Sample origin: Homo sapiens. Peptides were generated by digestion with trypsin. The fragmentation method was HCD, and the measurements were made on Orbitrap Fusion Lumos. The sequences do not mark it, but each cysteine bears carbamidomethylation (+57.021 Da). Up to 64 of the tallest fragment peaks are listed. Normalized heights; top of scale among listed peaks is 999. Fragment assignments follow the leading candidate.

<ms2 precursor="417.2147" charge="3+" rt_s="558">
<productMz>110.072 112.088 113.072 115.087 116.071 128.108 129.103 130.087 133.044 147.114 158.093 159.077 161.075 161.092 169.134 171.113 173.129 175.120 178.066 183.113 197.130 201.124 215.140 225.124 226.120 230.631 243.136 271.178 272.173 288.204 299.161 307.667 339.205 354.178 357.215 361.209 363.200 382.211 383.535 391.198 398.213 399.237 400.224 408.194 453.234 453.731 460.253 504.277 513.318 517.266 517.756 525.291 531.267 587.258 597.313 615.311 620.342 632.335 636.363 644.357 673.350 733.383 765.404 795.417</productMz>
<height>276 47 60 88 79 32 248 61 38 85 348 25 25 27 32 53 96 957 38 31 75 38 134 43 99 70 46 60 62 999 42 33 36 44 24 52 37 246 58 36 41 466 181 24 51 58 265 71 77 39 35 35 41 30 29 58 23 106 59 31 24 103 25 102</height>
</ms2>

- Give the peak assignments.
  y1 at 175.120, y3 at 363.200, y4 at 460.253, y4²⁺ at 230.631, y5 at 597.313, y5²⁺ at 299.161, y7 at 795.417, y7²⁺ at 398.213, y10³⁺ at 383.535, y1-NH3 at 158.093, y8-H2O²⁺ at 453.234, y8-NH3²⁺ at 453.731, y9-H2O²⁺ at 517.266, y9-NH3²⁺ at 517.756, a2 at 171.113, int(PQQ) at 354.178, imm(H) at 110.072, imm(R-NH3) at 112.088

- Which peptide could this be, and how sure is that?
  1. TPQQPTHPSTR	0.95